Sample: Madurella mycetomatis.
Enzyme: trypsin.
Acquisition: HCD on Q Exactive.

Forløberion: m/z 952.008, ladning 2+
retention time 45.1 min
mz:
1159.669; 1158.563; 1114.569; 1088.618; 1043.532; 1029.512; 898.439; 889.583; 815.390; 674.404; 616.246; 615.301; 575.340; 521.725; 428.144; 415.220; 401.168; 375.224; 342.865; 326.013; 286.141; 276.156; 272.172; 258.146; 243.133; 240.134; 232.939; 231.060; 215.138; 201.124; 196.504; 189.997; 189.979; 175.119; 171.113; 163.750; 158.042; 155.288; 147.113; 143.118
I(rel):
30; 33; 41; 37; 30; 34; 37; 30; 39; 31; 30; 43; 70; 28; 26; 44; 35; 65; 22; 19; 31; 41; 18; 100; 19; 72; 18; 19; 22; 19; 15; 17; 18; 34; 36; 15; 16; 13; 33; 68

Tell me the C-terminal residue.
Lysine (K)

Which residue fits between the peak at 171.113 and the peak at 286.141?
The residue matching the gap of 115.028 is aspartate (D), residue mass 115.027.

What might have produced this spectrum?
AVDDSQKATLEAVSIVEK
Match probability: 99%

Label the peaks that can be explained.
258.146: a3 | 575.340: y5 | 143.118: a2 | 375.224: y3 | 415.220: ATLE internal | 615.301: b12 2+ | 276.156: y2 | 815.390: b8 | 1088.618: y10 | 898.439: b9-H2O | 171.113: b2 | 401.168: b4 | 1029.512: b10 | 147.113: y1 | 1158.563: b11 | 286.141: b3 | 674.404: y6 | 1159.669: y11 | 215.138: TL internal | 243.133: LE internal | 201.124: SI internal | 231.060: DD internal